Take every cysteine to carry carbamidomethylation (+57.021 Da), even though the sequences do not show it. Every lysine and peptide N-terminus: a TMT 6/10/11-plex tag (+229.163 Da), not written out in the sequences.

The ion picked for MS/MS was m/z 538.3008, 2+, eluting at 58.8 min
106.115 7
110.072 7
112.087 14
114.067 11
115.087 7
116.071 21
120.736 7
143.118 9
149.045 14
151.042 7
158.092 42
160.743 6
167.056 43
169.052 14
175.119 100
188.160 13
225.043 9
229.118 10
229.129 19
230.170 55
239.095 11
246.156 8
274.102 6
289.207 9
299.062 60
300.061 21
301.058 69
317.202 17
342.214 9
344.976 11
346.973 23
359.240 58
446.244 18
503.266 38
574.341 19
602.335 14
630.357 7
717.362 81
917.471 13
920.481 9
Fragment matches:
175.119 → y1
717.362 → b5
359.240 → y3
230.170 → tag ion
158.092 → y1-NH3
503.266 → b3
229.129 → y2-NH3
574.341 → a4
446.244 → b2
317.202 → b1
602.335 → b4
112.087 → Imm-R-NH3
229.118 → internal DL
289.207 → a1
342.214 → y3-NH3
246.156 → y2
630.357 → y6
Best match: SEGVDLAR
Probability correct: 99%
Could also be: nothing close
PTMs: only the fixed ones | Molecular formula: C42[13C]4H79N12[15N]O16 | Monoisotopic mass: 1074.5872 Da | Precursor mass error: -0.2 ppm | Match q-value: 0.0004 | Protein: TRPL translocation defect protein 14 (Ttd14, Q7K556) | Protein positions: 216-223 | Residues whose order the peaks leave open: none

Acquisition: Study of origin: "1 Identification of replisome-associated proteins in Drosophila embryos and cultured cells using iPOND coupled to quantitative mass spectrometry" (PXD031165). The sample comes from Drosophila melanogaster. Recorded for this sample: material: whole embryos; time: 3-5 h after egg laying (post-MZT); extract: iPOND streptavidin pull-down of EdU-labelled nascent chromatin; multiplexed conditions: EdU pulse and thymidine chase replicates. Proteins were subjected to digestion with trypsin. For these spectra the fragmentation method was HCD.